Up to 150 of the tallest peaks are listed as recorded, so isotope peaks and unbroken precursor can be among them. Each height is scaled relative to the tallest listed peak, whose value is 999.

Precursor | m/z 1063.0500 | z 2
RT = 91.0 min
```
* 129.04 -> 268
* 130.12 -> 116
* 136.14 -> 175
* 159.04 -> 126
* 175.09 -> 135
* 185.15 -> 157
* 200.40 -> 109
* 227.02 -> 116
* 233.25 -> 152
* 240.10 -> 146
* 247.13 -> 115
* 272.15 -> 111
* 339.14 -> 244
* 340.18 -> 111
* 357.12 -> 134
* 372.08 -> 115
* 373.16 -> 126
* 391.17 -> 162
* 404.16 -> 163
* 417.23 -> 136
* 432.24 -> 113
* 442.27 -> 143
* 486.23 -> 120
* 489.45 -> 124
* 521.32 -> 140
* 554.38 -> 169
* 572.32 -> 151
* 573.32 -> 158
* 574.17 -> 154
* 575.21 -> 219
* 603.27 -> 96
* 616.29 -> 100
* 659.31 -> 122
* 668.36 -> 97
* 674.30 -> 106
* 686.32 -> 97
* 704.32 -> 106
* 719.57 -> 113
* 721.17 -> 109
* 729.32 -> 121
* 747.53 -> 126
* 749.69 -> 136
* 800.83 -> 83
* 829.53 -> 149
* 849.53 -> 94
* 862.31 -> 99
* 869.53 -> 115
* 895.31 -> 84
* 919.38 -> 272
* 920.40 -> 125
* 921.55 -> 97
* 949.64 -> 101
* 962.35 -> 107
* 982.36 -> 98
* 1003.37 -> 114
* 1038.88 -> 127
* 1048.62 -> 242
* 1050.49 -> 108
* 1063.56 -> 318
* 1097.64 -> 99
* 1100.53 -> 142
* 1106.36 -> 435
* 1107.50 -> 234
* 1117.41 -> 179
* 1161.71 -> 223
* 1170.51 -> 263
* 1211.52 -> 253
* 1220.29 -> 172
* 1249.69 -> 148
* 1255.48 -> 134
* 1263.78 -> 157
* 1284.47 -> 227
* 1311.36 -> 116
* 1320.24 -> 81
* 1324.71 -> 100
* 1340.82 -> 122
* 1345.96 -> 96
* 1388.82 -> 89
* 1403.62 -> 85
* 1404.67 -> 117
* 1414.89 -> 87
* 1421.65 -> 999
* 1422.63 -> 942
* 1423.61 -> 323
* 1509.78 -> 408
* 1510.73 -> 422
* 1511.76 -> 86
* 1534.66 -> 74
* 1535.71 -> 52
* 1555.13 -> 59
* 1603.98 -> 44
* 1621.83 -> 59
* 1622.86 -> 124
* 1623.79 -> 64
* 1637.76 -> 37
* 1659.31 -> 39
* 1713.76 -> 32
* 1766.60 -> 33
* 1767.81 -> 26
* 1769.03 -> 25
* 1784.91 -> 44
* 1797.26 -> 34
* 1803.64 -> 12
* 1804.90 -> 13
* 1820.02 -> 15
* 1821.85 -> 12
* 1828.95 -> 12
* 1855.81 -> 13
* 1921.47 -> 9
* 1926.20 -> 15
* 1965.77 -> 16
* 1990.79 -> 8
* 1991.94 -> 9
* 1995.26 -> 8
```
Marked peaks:
129.04: a2 or y1-H2O
136.14: immonium Y
339.14: b4-H2O
357.12: b4
486.23: b5-H2O
573.32: b6-H2O
575.21: y5
674.30: y6
686.32: b7-H2O
704.32: b7
862.31: y8
919.38: y9
920.40: y9 iso1
1211.52: y11
1324.71: y12
1403.62: y13-H2O
1404.67: y13-NH3
1421.65: y13
1422.63: y13 iso1
1534.66: y14
1535.71: y14 iso1
1621.83: y15
Leading candidate: VGLSFSLPIYQ(+0.98)GGMVNSQVK
P(correct): 0.95
Modifications: deamidation on Q11 | Calculated mass: 2124.0925 Da | Bond coverage: 10 of 19 | Precursor neutral mass: 2124.085 Da | Stretches of unproven order: V1-S4, Y10-Q11, G13-M14, N16-K20

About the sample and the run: The digesting enzyme was trypsin. Fragmentation: HCD; instrument: Orbitrap Fusion. The fragment scans are low resolution (about ±0.5 m/z).